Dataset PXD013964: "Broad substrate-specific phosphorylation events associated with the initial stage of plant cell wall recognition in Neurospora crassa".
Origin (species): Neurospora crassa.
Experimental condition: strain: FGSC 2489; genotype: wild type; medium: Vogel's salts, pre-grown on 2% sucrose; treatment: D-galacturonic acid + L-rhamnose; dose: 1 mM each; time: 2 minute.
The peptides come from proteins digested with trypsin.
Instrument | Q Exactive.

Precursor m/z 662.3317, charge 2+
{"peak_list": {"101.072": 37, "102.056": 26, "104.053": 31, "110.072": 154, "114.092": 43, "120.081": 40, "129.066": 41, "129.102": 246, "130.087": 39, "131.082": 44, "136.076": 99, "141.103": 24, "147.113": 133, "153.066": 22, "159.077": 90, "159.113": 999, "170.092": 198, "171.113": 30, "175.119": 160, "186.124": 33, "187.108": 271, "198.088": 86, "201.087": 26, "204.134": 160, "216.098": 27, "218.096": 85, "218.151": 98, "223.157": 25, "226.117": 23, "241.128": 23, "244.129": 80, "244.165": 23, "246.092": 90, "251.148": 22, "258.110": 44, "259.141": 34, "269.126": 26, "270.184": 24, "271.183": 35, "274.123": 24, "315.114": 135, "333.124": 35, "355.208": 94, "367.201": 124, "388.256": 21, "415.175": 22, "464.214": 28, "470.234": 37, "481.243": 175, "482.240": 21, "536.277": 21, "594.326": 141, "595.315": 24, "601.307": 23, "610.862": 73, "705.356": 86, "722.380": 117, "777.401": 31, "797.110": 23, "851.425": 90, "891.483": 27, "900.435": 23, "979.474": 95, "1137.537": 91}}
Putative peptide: SVGTGAEQLNYGK (confidence 0.99)
PTMs: none
Monoisotopic mass: 1322.6466 Da
Share of listed intensity explained: 65%
Backbone bonds with an ion: 10 of 12
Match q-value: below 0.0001
From protein: Chitin synthase A (NCU04350, Q7RX26)
Organism: Neurospora crassa
Precursor neutral mass: 1322.649 Da
Order taken from the database: S1-V2, G5-A6
Peaks accounted for: [(101.072, "Q immonium"), (102.056, "E immonium"), (129.066, "int(GA)"), (129.102, "y1-H2O"), (130.087, "y1-NH3"), (131.082, "int(GT-CO)"), (136.076, "Y immonium"), (147.113, "y1"), (159.077, "int(GT)"), (159.113, "a2"), (186.124, "y2-H2O"), (187.108, "b2"), (198.088, "int(GTG-H2O)"), (201.087, "int(AE)"), (204.134, "y2"), (216.098, "int(GTG)"), (226.117, "b3-H2O"), (244.129, "b3"), (258.110, "int(EQ)"), (367.201, "y3"), (464.214, "y4-NH3"), (481.243, "y4"), (594.326, "y5"), (705.356, "y6-NH3"), (722.380, "y6"), (851.425, "y7"), (979.474, "y9"), (1137.537, "y11")]